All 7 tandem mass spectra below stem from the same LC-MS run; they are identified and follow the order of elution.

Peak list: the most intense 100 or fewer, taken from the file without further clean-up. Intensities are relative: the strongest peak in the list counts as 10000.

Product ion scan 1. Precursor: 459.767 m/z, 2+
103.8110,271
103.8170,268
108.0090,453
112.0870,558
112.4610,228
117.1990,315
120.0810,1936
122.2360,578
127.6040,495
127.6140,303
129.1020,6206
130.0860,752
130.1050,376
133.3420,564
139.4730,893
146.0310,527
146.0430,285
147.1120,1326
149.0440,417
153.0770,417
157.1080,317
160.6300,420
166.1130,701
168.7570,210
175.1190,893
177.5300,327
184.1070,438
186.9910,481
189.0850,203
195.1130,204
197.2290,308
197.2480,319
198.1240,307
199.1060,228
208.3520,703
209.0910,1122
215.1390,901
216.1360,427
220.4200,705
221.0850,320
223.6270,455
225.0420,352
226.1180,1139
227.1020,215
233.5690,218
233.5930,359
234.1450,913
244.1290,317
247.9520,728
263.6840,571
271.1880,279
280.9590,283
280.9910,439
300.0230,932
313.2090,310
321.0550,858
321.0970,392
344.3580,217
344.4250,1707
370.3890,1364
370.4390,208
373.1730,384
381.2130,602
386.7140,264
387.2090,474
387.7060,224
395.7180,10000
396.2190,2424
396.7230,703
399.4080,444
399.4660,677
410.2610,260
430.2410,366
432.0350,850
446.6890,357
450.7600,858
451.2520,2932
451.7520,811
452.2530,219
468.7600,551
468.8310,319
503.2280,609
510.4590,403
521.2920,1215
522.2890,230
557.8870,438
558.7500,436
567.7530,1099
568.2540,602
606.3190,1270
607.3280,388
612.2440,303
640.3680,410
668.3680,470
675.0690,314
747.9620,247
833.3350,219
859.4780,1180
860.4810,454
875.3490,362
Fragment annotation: 147.1120 (y1 +K), 234.1450 (y2 +S), 381.2130 (y3 +F), 606.3190 (y5 +PQ), 313.2090 (b2 +RR), 410.2610 (b3 +P), 386.7140 (b6(2+) +QFS), 129.1020 (y1-18), 130.0860 (y1-17), 216.1360 (y2-18), 521.2920 (b4-17), 668.3680 (b5-17), 450.7600 (prec-18(2+)), 451.2520 (prec-17(2+)), 112.0870 (R-17 immonium), 120.0810 (F immonium), 130.1050 (y1-18 isotope), 451.7520 (prec-17(2+) isotope), 452.2530 (prec-17(2+) 2nd isotope), 607.3280 (y5 isotope)
Sequences that fit:
#1 RRPQFSK, 99%
PTMs: none | Measured neutral mass: 917.519 Da

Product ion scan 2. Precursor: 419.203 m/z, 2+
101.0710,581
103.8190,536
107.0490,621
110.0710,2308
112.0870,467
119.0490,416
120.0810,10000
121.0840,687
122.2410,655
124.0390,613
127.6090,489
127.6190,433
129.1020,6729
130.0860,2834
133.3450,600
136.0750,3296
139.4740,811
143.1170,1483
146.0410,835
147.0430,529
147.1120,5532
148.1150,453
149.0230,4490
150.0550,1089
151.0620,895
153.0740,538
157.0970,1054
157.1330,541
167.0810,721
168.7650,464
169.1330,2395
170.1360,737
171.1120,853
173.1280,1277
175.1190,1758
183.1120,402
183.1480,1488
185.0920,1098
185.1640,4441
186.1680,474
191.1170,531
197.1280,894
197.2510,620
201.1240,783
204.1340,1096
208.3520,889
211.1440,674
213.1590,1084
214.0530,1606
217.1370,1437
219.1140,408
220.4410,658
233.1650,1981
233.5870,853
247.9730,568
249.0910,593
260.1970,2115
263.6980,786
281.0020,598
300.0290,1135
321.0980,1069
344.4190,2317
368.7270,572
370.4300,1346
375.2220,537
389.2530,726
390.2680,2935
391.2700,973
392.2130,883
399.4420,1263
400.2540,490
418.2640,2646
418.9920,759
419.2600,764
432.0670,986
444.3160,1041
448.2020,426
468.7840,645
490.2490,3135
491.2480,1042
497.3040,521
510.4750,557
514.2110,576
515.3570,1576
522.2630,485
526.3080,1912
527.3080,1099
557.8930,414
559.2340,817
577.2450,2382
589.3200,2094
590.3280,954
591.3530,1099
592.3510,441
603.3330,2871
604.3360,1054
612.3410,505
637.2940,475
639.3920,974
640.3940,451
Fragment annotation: 147.1120 (y1 +K), 260.1970 (y2 +L), 375.2220 (y3 +D), 490.2490 (y4 +D), 589.3200 (y5 +V), 249.0910 (b2 +TM[Oxidation]), 129.1020 (y1-18), 130.0860 (y1-17), 185.0920 (b2-64), 514.2110 (b5-64), 148.1150 (y1 isotope), 491.2480 (y4 isotope), 590.3280 (y5 isotope)
Sequences that fit:
#1 TM[Oxidation]VDDLK, 90%
PTMs: oxidation on M2 | Measured neutral mass: 836.391 Da

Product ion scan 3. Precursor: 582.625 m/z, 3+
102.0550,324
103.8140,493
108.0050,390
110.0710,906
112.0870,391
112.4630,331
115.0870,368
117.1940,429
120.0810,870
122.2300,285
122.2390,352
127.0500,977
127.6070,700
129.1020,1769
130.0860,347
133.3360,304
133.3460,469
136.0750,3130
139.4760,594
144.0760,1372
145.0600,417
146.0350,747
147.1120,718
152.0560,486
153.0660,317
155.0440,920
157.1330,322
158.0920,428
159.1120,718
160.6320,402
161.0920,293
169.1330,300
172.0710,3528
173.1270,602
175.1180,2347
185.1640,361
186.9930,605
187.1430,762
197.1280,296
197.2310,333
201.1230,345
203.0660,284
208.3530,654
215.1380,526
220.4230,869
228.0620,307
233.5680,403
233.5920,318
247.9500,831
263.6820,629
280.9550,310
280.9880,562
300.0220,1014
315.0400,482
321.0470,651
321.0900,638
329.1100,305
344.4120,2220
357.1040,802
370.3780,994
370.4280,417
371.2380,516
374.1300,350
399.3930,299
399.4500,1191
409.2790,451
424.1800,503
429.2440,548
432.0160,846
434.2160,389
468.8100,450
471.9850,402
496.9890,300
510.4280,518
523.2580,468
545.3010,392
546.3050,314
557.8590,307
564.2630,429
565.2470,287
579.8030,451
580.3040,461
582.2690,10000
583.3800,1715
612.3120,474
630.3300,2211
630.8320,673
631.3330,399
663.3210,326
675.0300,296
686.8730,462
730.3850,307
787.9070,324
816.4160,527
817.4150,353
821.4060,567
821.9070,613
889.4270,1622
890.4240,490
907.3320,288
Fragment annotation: 175.1180 (y1 +R), 434.2160 (y4 +GCV), 663.3210 (y7 +GTA), 889.4270 (y9 +PE), 523.2580 (y10(2+) +R), 579.8030 (y11(2+) +L), 630.3300 (y12(2+) +T), 686.8730 (y13(2+) +L), 730.3850 (y14(2+) +S), 787.9070 (y15(2+) +D), 816.4160 (y16(2+) +G), 172.0710 (b2 +NG), 374.1300 (b4 +DS), 158.0920 (y1-17), 155.0440 (b2-17), 357.1040 (b4-17), 144.0760 (a2), 371.2380 (int. TLR), 102.0550 (E immonium), 112.0870 (R-17 immonium), 580.3040 (y11(2+) isotope), 630.8320 (y12(2+) isotope), 631.3330 (y12(2+) 2nd isotope), 890.4240 (y9 isotope)
Sequences that fit:
#1 NGDSLTLRPEGTAGCVR, 99%
PTMs: none | Measured neutral mass: 1744.853 Da

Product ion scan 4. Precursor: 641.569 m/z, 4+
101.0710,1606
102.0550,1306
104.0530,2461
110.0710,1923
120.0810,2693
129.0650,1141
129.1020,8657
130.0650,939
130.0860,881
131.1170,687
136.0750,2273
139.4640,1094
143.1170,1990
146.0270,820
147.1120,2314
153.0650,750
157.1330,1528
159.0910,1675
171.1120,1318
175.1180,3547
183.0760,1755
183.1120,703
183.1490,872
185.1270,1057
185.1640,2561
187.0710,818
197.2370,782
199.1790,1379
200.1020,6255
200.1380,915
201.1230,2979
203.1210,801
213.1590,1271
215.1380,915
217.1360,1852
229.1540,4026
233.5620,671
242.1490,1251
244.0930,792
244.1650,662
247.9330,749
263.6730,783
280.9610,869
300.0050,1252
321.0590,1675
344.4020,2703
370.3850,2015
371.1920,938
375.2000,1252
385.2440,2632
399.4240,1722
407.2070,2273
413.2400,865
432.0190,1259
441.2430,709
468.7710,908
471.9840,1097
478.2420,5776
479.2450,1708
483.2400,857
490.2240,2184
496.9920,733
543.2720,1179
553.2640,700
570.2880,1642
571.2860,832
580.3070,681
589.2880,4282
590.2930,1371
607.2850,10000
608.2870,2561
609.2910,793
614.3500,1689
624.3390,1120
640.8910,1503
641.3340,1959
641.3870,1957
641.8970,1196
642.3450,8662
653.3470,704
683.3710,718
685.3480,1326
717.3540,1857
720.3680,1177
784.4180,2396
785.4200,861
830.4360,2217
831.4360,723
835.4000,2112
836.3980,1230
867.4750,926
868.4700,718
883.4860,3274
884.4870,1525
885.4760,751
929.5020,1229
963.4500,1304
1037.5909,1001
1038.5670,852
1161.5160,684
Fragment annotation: 175.1180 (y1 +R), 407.2070 (y3 +MT), 478.2420 (y4 +A), 607.2850 (y5 +E), 720.3680 (y6 +I), 835.4000 (y7 +D), 963.4500 (y9 +GA), 200.1020 (b2 +AQ), 441.2430 (b4 +LQ), 570.2880 (b5 +E), 683.3710 (b6 +I), 183.0760 (b2-17), 553.2640 (b5-17), 244.0930 (int. GAD), 371.1920 (int. LQE), 101.0710 (Q immonium), 102.0550 (E immonium), 104.0530 (M immonium), 479.2450 (y4 isotope), 571.2860 (b5 isotope), 608.2870 (y5 isotope), 609.2910 (y5 2nd isotope), 836.3980 (y7 isotope)
Sequences that fit:
#1 AQLQEIAQTKAADMTGADIEAMTR, 90%
PTMs: none | Measured neutral mass: 2562.247 Da

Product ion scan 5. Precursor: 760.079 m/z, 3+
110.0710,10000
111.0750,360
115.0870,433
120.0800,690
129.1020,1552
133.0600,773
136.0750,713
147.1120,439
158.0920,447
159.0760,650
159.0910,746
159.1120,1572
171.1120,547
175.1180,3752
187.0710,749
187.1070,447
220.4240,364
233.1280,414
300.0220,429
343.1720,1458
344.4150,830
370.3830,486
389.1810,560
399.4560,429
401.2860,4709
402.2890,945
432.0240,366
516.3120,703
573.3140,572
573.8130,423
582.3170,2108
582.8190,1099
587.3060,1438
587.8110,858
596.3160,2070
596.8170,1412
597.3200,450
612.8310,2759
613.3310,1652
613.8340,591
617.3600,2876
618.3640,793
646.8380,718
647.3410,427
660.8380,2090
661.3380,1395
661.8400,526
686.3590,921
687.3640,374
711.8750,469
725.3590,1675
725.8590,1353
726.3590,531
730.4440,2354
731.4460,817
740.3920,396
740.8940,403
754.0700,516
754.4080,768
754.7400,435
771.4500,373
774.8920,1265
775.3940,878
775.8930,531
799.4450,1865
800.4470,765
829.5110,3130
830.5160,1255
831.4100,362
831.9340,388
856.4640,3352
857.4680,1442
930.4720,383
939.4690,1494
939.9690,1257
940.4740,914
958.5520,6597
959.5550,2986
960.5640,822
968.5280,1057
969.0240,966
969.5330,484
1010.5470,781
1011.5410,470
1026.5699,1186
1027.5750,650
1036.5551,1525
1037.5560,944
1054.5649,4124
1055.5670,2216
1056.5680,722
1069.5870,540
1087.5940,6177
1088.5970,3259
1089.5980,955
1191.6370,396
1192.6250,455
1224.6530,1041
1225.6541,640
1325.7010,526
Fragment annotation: 175.1180 (y1 +R), 401.2860 (y3 +LI), 516.3120 (y4 +D), 617.3600 (y5 +T), 730.4440 (y6 +I), 829.5110 (y7 +V), 958.5520 (y8 +E), 1087.5940 (y9 +E), 1224.6530 (y10 +H), 612.8310 (y10(2+)), 1325.7010 (y11 +T), 711.8750 (y12(2+) +P), 740.3920 (y13(2+) +G), 968.5280 (y17(2+)), 187.0710 (b2 +GE), 343.1720 (b3 +R), 686.3590 (b6 +PFV), 799.4450 (b7 +L), 856.4640 (b8 +G), 1054.5649 (b10 +PT), 596.3160 (b11(2+) +H), 660.8380 (b12(2+) +E), 725.3590 (b13(2+) +E), 774.8920 (b14(2+) +V), 939.4690 (b17(2+) +ITD), 158.0920 (y1-17), 1069.5870 (y9-18), 1036.5551 (b10-18), 587.3060 (b11-18(2+)), 930.4720 (b17-18(2+)), 159.0760 (a2), 771.4500 (a7), 1026.5699 (a10), 754.0700 (prec-18(3+)), 171.1120 (int. LG), 110.0710 (H immonium), 120.0800 (F immonium), 111.0750 (H immonium isotope), 402.2890 (y3 isotope), 587.8110 (b11-18(2+) isotope), 596.8170 (b11(2+) isotope), 597.3200 (b11(2+) 2nd isotope), 613.3310 (y10(2+) isotope), 613.8340 (y10(2+) 2nd isotope), 618.3640 (y5 isotope), 661.3380 (b12(2+) isotope), 661.8400 (b12(2+) 2nd isotope), 687.3640 (b6 isotope), 725.8590 (b13(2+) isotope), 726.3590 (b13(2+) 2nd isotope), 731.4460 (y6 isotope), 740.8940 (y13(2+) isotope), 754.4080 (prec-18(3+) isotope), 754.7400 (prec-18(3+) 2nd isotope), 775.3940 (b14(2+) isotope), 775.8930 (b14(2+) 2nd isotope), 800.4470 (b7 isotope), 830.5160 (y7 isotope), 857.4680 (b8 isotope), 939.9690 (b17(2+) isotope), 940.4740 (b17(2+) 2nd isotope), 959.5550 (y8 isotope), 960.5640 (y8 2nd isotope), 969.0240 (y17(2+) isotope), 969.5330 (y17(2+) 2nd isotope), 1027.5750 (a10 isotope), 1037.5560 (b10-18 isotope), 1055.5670 (b10 isotope), 1056.5680 (b10 2nd isotope), 1088.5970 (y9 isotope), 1089.5980 (y9 2nd isotope), 1225.6541 (y10 isotope)
Sequences that fit:
#1 GERPFVLGPTHEEVITDLIR, 99%
PTMs: none | Measured neutral mass: 2277.215 Da

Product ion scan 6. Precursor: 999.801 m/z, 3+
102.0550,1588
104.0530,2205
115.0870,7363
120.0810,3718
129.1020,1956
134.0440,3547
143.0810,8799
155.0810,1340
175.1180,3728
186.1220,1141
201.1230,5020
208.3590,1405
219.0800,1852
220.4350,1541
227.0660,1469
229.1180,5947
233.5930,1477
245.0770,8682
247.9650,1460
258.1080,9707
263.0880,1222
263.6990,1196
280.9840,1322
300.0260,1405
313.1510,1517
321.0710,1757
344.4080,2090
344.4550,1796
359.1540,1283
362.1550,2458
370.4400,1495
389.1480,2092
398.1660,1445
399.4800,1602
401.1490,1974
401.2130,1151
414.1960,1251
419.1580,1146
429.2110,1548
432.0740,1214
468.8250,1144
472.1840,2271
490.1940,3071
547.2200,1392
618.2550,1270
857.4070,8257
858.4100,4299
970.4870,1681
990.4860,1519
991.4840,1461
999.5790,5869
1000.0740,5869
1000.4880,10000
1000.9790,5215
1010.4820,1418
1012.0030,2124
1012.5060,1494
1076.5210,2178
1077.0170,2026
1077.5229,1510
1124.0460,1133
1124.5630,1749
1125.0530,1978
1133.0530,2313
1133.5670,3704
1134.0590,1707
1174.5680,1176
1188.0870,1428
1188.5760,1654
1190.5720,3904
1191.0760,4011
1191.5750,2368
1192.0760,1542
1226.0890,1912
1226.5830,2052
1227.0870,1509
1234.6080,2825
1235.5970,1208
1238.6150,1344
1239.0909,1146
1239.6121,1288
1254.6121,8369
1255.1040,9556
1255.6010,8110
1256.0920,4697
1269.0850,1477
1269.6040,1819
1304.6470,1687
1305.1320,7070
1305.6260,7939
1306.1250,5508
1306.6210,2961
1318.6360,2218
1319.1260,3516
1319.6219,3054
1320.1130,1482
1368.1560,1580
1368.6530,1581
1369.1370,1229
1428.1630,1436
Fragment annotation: 134.0440 (y1 +D), 263.0880 (y2 +E), 362.1550 (y3 +V), 1076.5210 (y10), 1234.6080 (y12 +GT), 1012.0030 (y19(2+)), 1133.0530 (y21(2+) +IE), 1190.5720 (y22(2+) +D), 1226.0890 (y23(2+) +A), 1254.6121 (y24(2+) +G), 1305.1320 (y25(2+) +T), 1428.1630 (y27(2+) +DM), 143.0810 (b2 +AA), 258.1080 (b3 +D), 389.1480 (b4 +M), 490.1940 (b5 +T), 547.2200 (b6 +G), 618.2550 (b7 +A), 1269.0850 (b25(2+)), 1318.6360 (b26(2+) +V), 1368.1560 (b27(2+) +V), 245.0770 (y2-18), 1124.0460 (y21-18(2+)), 1124.5630 (y21-17(2+)), 472.1840 (b5-18), 115.0870 (a2), 201.1230 (int. SI), 219.0800 (int. SM), 229.1180 (int. DI), 359.1540 (int. EGTA), 419.1580 (int. ADMT), 102.0550 (E immonium), 104.0530 (M immonium), 1012.5060 (y19(2+) isotope), 1077.5229 (y10 isotope), 1191.0760 (y22(2+) isotope), 1191.5750 (y22(2+) 2nd isotope), 1192.0760 (y22(2+) 3rd isotope), 1226.5830 (y23(2+) isotope), 1227.0870 (y23(2+) 2nd isotope), 1255.1040 (y24(2+) isotope), 1255.6010 (y24(2+) 2nd isotope), 1256.0920 (y24(2+) 3rd isotope), 1305.6260 (y25(2+) isotope), 1306.1250 (y25(2+) 2nd isotope), 1306.6210 (y25(2+) 3rd isotope), 1368.6530 (b27(2+) isotope)
Sequences that fit:
#1 AADMTGADIEAMTRSIEGTARSMGLVVED, 99%
PTMs: none | Measured neutral mass: 2996.381 Da

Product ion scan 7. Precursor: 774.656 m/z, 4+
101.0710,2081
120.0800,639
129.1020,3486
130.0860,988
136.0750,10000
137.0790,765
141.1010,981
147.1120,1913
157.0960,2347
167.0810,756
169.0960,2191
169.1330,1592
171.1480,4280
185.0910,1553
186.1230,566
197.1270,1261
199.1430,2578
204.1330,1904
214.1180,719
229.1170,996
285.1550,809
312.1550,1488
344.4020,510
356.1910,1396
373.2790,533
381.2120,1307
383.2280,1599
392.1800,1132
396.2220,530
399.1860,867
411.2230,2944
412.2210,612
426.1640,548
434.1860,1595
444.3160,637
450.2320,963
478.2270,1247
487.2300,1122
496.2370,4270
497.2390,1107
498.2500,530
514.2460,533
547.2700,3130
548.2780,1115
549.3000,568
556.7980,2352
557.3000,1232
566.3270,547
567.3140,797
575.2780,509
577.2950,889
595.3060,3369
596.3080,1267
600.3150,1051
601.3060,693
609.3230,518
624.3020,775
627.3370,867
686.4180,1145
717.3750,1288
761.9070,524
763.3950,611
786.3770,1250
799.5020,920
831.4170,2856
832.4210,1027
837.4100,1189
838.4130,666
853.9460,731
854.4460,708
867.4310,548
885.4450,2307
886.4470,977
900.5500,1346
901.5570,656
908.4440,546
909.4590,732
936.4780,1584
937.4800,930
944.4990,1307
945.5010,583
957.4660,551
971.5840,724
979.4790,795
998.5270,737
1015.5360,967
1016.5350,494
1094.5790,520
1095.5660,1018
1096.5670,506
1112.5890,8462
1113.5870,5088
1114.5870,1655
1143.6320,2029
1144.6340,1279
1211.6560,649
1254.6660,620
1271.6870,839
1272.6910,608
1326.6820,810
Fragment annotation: 147.1120 (y1 +K), 204.1330 (y2 +G), 434.1860 (y4 +DD), 547.2700 (y5 +L), 717.3750 (y7 +GI), 831.4170 (y8 +N), 944.4990 (y9 +I), 1015.5360 (y10 +A), 1112.5890 (y11 +P), 556.7980 (y11(2+)), 1211.6560 (y12 +V), 1326.6820 (y13 +D), 761.9070 (y15(2+) +PV), 853.9460 (y17(2+) +PS), 157.0960 (b2 +GV), 285.1550 (b3 +Q), 356.1910 (b4 +A), 487.2300 (b5 +M), 600.3150 (b6 +L), 786.3770 (b8 +DA), 885.4450 (b9 +V), 998.5270 (b10 +I), 130.0860 (y1-17), 186.1230 (y2-18), 1094.5790 (y11-18), 867.4310 (b9-18), 129.1020 (a2), 141.1010 (int. PA-28), 167.0810 (int. PS-18), 169.0960 (int. PA), 169.1330 (int. PV-28), 185.0910 (int. PS), 197.1270 (int. PV), 229.1170 (int. LD), 312.1550 (int. PVD), 381.2120 (int. PSPV), 392.1800 (int. IDY), 396.2220 (int. PAIN), 399.1860 (int. SPVD), 411.2230 (int. PVDV), 496.2370 (int. PSPVD), 566.3270 (int. PAINGI), 595.3060 (int. PSPVDV), 101.0710 (Q immonium), 136.0750 (Y immonium), 137.0790 (Y immonium isotope), 497.2390 (int. PSPVD isotope), 548.2780 (y5 isotope), 557.3000 (y11(2+) isotope), 596.3080 (int. PSPVDV isotope), 832.4210 (y8 isotope), 854.4460 (y17(2+) isotope), 886.4470 (b9 isotope), 945.5010 (y9 isotope), 1016.5350 (y10 isotope), 1113.5870 (y11 isotope), 1114.5870 (y11 2nd isotope)
Sequences that fit:
#1 GVQAMLDAVIDYLPSPVDVPAINGILDDGK, 99%
PTMs: none | Measured neutral mass: 3094.595 Da
Apparently also in the isolation window: VVYDFVNVIQGDATLNQALIK/3 at m/z 774.09, with 199.1430 (b2), 373.2790 (y3), 444.3160 (y4), 624.3020 (b5), 686.4180 (y6), 799.5020 (y7), 837.4100 (b7), 900.5500 (y8), 936.4780 (b8), 971.5840 (y9), 1143.6320 (y11), 1271.6870 (y12)

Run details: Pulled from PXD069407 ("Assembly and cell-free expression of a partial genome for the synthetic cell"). Recorded for this sample: material: cell-free expression reaction (PURE system); time: 16 h at 37 °C; extract: tryptic digest. Proteins were subjected to digestion with trypsin. Instrument used: Q Exactive.